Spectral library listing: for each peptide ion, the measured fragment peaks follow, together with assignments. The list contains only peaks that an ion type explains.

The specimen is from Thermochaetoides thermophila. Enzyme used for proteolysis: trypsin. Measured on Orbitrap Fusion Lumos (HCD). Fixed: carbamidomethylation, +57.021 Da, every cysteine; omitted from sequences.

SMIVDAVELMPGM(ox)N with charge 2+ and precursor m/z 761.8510
191.085	6	a2
219.080	15	b2
280.096	9	y2
286.122	9	MPG internal
286.139	5	VDA internal
302.117	22	PGM(ox) internal
332.164	14	b3
337.118	6	y3
370.173	17	y4-CH4SO
415.184	4	DAVE internal
417.144	13	y4-NH3
434.170	100	y4
501.212	4	y5-CH4SO
565.211	16	y5
599.285	4	b6-H2O
617.296	6	b6
845.404	8	b8
958.492	4	b9
How sure: 95%

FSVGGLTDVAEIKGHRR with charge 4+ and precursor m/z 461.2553
207.113	40	a2
217.097	24	b2-H2O
228.134	13	GGL internal
235.108	20	b2
383.743	16	y6++
430.208	18	b5-H2O
448.264	22	y7++
483.783	84	y8++
533.317	72	y9++
543.291	19	b6-H2O
590.831	82	y10++
641.354	70	y11++
726.408	17	y13++
726.907	21	y13++ isotope
745.912	12	y14-H2O++
746.411	22	y14-NH3++
754.917	100	y14++
How sure: 99%

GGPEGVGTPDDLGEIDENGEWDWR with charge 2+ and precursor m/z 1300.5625
227.102	23	PE internal
284.123	31	GPE internal
313.150	12	a4
328.113	9	PDD internal
341.145	14	b4
355.196	9	VGTP internal
361.198	100	y2
398.166	17	b5
469.239	16	a6
476.224	12	y3
479.224	13	b6-H2O
497.234	16	b6
637.292	28	b8-H2O
655.303	14	b8
662.301	17	y4
848.369	30	y6
962.409	10	y7
1091.450	17	y8
1092.450	19	y8 isotope
1206.483	19	y9
1319.558	12	y10
1320.564	19	y10 isotope
1505.632	13	y12
1734.734	18	b18-H2O
1945.807	20	y16
How sure: 99%

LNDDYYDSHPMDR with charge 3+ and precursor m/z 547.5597
185.055	3	DS-H2O internal
197.103	3	SH-CO internal
200.139	7	a2
202.082	3	ND-CO internal
203.066	3	DS internal
211.107	12	b2-NH3
225.098	7	SH internal
228.134	16	b2
230.077	12	ND internal
231.061	3	DD internal
251.102	8	DY-CO internal
259.623	4	y4++
279.097	5	DY internal
290.146	3	y2
326.135	5	b3-NH3
328.152	2	y5++
343.161	4	b3
345.103	11	NDD internal
371.669	12	y6++
394.124	7	DDY internal
421.186	5	y3
429.182	12	y7++
441.161	6	b4-NH3
501.211	3	y4-NH3
503.190	3	YDSH internal
508.167	4	NDDY internal
510.713	30	y8++
518.239	100	y4
557.187	2	DDYY internal
592.245	28	y9++
649.758	16	y10++
655.297	18	y5
698.265	3	y11-H2O++
707.272	28	y11++
742.329	29	y6
755.781	16	y12-NH3++
764.293	21	y12++
857.356	38	y7
1020.420	35	y8
1183.484	7	y9
1298.510	3	y10
How sure: 99%

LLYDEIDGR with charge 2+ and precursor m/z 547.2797
199.180	47	a2
227.175	19	b2
232.140	16	y2
251.102	3	YD-CO internal
279.098	4	YD internal
347.167	5	y3
408.140	3	YDE internal
434.196	2	y7++
460.251	9	y4
571.283	2	y5-H2O
589.294	22	y5
704.320	33	y6
867.384	100	y7
980.468	14	y8
How sure: 99%

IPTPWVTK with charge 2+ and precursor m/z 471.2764
181.097	3	PT-H2O internal
183.149	9	a2
199.108	32	PT internal
211.144	8	b2
248.160	7	y2
256.145	3	PW-CO internal
284.139	11	PW internal
312.192	3	b3
315.684	13	y5++
347.229	8	y3
357.203	5	y6-H2O++
366.208	3	y6++
383.208	11	PWV internal
385.187	3	TPW internal
405.728	2	y7-H2O++
414.734	49	y7++
482.240	3	PTPW internal
484.255	9	TPWV internal
533.308	7	y4
581.308	5	PTPWV internal
612.350	3	y5-H2O
630.360	100	y5
713.396	5	y6-H2O
731.408	31	y6
810.451	5	y7-H2O
828.460	43	y7
How sure: 99%